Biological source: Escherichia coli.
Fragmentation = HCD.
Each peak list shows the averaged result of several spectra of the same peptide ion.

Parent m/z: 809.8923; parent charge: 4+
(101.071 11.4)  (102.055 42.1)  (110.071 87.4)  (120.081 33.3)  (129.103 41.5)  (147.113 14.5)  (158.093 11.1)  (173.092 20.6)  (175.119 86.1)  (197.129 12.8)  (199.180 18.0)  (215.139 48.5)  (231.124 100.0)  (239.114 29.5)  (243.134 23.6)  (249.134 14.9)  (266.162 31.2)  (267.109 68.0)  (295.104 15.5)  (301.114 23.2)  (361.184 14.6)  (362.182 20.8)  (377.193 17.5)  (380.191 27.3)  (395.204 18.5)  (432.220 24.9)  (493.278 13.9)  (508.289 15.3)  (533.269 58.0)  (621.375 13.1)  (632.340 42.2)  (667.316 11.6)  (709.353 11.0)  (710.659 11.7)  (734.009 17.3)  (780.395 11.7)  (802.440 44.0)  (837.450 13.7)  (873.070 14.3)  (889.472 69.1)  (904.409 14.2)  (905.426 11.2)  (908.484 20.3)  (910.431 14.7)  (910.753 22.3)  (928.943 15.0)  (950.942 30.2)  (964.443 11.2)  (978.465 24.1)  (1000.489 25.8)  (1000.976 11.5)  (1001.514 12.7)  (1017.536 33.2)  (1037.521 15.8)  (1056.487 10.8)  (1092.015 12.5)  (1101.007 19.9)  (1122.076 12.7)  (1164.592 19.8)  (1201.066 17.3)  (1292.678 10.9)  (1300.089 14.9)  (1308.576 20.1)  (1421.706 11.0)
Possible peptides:
1) KHEIISEAEAEVAEIQEQFQSGLVTAGER with a potassium ion in place of a proton (+37.956 Da) (unlocalised), 0.99
Assigned peaks:
imm Q 101.07
imm E 102.06
imm H 110.07
imm F 120.08
y1-NH3 158.09
TA internal 173.09
y1 175.12
EI-CO internal 215.14
HE-CO internal 239.11
EI internal 243.13
b2-NH3 249.13
b2 266.16
HE internal 267.11
y3 361.18
HEI-H2O internal 362.18
b3-H2O 377.19
HEI internal 380.19
b3 395.20
y4 432.22
HEII internal 493.28
b4 508.29
y5 533.27
b5 621.38
y6 632.34
y8 802.44
b7 837.45
y9 889.47
b8 908.48
y17^2+ 950.94
b17-NH3^2+ 964.44
b27^3+ 978.47
y18^2+ 1000.49
y18^2+ isotope 1000.98
y10 1017.54
b9 1037.52
y19-NH3^2+ 1056.49
y20-NH3^2+ 1092.02
y11 1164.59
y12 1292.68
y24-NH3^2+ 1300.09
y24^2+ 1308.58
y26^2+ 1421.71